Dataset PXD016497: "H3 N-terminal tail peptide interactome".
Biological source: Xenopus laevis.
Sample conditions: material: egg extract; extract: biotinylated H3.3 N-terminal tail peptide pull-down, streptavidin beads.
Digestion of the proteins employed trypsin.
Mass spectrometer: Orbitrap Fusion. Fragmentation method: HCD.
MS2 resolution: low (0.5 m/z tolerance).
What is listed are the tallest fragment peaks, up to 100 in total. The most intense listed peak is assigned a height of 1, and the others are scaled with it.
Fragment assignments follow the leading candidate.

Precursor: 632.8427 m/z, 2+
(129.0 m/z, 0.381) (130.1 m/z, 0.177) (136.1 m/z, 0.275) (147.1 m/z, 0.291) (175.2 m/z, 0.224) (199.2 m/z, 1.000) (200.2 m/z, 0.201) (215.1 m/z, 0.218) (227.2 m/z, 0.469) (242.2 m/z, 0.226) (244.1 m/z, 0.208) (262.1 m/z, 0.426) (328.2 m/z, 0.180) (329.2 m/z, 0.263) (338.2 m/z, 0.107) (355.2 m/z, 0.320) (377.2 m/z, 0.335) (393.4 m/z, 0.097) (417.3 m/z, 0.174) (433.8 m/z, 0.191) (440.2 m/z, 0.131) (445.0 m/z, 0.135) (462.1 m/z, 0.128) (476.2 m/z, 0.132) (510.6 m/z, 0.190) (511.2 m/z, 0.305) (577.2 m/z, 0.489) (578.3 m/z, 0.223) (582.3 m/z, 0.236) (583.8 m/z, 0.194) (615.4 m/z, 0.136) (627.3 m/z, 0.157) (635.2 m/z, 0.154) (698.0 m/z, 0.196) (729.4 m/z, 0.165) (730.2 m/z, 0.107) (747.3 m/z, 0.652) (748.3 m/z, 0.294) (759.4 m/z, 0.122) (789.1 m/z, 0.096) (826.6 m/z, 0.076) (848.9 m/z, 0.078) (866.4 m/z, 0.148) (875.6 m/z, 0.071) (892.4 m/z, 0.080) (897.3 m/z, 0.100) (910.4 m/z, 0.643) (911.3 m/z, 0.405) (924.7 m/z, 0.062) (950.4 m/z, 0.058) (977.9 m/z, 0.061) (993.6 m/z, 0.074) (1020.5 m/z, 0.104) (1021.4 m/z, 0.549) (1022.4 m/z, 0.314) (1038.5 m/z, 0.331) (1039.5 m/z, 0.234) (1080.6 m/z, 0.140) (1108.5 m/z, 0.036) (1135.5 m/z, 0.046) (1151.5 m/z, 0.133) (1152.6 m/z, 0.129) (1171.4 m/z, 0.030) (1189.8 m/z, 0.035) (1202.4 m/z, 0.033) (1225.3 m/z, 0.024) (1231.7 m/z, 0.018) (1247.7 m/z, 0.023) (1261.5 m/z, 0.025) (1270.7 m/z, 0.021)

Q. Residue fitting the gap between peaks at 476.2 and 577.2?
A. The gap amounts to 101.0; the matching residue is threonine (T) at residue mass 101.0.

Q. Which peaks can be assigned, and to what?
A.
| m/z | ion |
|---|---|
| 147.1 | y1+ |
| 262.1 | y2+ |
| 377.2 | y3+ |
| 476.2 | y4+ |
| 577.2 | y5+ |
| 747.3 | y7+ |
| 910.4 | y8+ |
| 1038.5 | y9+ |
| 1151.5 | y10+ |
| 227.2 | b2+ |
| 355.2 | b3+ |
| 129.0 | y1-H2O+ |
| 244.1 | y2-H2O+ |
| 729.4 | y7-H2O+ |
| 892.4 | y8-H2O+ |
| 1020.5 | y9-H2O+ |
| 1021.4 | y9-NH3+ |
| 338.2 | b3-NH3+ |
| 199.2 | a2+ |
| 136.1 | immonium Y |
| 578.3 | y5+ 13C |
| 748.3 | y7+ 13C |
| 911.3 | y8+ 13C |
| 1022.4 | y9-NH3+ 13C |
| 1039.5 | y9+ 13C |

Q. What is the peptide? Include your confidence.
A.
- ILQYGITVDDK, probability 99%

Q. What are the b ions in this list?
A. b2 and b3.

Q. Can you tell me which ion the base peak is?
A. The peak at m/z 199.2 comes from a2+, that is, the first 2 residues (IL), charge 1+, minus CO.